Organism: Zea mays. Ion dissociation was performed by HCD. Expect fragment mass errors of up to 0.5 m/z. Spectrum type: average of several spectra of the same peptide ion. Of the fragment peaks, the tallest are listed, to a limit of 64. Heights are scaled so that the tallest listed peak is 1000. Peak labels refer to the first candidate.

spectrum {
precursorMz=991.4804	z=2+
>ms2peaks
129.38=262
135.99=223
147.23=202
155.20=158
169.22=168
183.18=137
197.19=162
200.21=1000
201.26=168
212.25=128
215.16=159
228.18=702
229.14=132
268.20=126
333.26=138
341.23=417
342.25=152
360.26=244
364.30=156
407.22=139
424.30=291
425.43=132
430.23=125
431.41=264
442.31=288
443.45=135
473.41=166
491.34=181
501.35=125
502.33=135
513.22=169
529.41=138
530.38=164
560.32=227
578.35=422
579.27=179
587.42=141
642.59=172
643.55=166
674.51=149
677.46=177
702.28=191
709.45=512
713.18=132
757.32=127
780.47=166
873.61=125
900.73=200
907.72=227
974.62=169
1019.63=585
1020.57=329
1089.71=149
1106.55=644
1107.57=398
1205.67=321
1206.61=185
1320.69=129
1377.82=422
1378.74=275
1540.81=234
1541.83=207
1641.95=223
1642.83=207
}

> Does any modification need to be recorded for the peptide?
None to report.

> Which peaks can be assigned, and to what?
147.23: y1 +K
333.26: y3 +AD
491.34: y5 +SA
578.35: y6 +S
677.46: y7 +V
1019.63: y10 +PNM
1106.55: y11 +S
1205.67: y12 +V
1320.69: y13 +D
1377.82: y14 +G
1540.81: y15 +Y
1641.95: y16 +T
228.18: b2 +NI
341.23: b3 +L
442.31: b4 +T
560.32: y6-H2O
501.35: y10-H2O 2+
424.30: b4-H2O
587.42: b5-H2O
200.21: a2
579.27: y6 13C
1020.57: y10 13C
1107.57: y11 13C
1206.61: y12 13C
1378.74: y14 13C
1541.83: y15 13C
1642.83: y16 13C

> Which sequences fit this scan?
NILTYGDVSPNMVSSAADK (99%)

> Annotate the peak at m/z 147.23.
Peak m/z 147.23 -> y1: the last residue (K), charge 1+.